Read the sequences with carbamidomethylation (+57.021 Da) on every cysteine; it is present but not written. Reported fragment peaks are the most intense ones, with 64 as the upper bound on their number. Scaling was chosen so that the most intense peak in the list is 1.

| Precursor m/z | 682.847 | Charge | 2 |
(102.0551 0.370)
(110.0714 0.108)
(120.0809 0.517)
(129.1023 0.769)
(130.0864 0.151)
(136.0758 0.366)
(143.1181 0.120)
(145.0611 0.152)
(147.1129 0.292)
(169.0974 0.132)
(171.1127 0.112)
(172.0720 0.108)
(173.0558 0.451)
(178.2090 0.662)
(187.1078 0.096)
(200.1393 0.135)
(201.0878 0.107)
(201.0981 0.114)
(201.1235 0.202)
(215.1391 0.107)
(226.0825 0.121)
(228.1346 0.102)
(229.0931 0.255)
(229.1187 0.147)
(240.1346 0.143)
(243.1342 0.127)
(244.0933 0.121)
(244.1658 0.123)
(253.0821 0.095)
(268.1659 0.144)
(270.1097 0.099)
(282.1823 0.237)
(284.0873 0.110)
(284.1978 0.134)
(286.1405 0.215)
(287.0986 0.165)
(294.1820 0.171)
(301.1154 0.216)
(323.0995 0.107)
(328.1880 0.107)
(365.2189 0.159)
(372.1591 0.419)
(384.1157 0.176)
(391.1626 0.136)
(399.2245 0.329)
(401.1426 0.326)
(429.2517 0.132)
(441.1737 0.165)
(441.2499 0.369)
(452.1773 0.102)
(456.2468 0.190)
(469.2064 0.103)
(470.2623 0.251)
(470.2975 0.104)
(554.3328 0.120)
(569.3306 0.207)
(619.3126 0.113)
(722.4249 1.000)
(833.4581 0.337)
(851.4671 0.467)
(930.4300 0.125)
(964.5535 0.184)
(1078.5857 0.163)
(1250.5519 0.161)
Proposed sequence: [Acetyl]-EN[Deamidated]NIEPALFFK [85%]; or something unlisted [15%]
Modified residues: acetylation on the N-terminus and deamidation on N2; Molecular formula: C64H93N13O20; Calculated monoisotopic mass: 1363.6660 Da; Matched intensity: 38%; Order not shown by the fragments: E1-N2, P6-A7
Peak annotations:
imm E 102.0551
imm F 120.0809
y1-H2O 129.1023
y1-NH3 130.0864
y1 147.1129
int(PAL) 282.1823
y2 294.1820
int(PALF) 429.2517
y3 441.2499
y4 554.3328
y6 722.4249
y7-H2O 833.4581
y7 851.4671
y8 964.5535
y9 1078.5857

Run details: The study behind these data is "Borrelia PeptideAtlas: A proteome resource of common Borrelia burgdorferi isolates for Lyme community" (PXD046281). The biological material was derived from Borreliella burgdorferi. Conditions of this sample: run type: fraction series; strain: B31-5A4; extract: total proteome, high pH reversed-phase fractionation; fraction: fraction 14.